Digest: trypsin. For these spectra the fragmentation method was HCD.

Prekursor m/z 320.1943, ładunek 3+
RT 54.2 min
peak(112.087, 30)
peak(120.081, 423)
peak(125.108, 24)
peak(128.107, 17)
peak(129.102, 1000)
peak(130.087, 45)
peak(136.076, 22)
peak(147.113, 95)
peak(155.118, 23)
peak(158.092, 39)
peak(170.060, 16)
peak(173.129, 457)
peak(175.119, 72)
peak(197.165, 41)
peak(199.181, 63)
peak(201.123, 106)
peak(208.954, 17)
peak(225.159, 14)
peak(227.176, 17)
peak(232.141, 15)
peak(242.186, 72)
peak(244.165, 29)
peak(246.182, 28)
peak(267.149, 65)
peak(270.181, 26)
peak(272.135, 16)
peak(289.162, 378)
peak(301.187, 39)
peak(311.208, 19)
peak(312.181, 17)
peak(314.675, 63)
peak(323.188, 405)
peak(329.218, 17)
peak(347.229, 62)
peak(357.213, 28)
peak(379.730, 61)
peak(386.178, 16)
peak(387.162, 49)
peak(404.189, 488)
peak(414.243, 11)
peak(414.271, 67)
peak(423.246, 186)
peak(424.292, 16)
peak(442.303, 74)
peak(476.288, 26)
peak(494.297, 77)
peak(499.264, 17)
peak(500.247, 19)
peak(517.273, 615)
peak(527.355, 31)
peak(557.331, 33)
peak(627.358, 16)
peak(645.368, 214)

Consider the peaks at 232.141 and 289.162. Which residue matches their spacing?
The gap equals 57.021 and corresponds to glycine (G), which has a residue mass of 57.021.

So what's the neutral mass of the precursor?
Taking the proton mass 1.00728 off the m/z and then multiplying by 3 gives 957.561 Da.

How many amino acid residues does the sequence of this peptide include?
Residue count: 9.

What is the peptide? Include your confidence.
#1 LSLKLN(+0.98)GGR - confident

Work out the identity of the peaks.
112.087 [immonium R-NH3]; 158.092 [y1-NH3]; 173.129 [a2]; 175.119 [y1]; 201.123 [b2]; 232.141 [y2]; 242.186 [LK internal]; 272.135 [y3-NH3]; 289.162 [y3]; 311.208 [SLK-H2O internal]; 314.675 [y6-NH3 2+]; 323.188 [y6 2+]; 329.218 [SLK internal]; 357.213 [KLN(+0.98) internal]; 379.730 [y7 2+]; 386.178 [y4-H2O]; 387.162 [y4-NH3]; 404.189 [y4]; 414.243 [y8-H2O 2+]; 423.246 [y8 2+]; 424.292 [b4-H2O]; 442.303 [b4]; 500.247 [y5-NH3]; 517.273 [y5]; 645.368 [y6]

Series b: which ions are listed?
b2 and b4.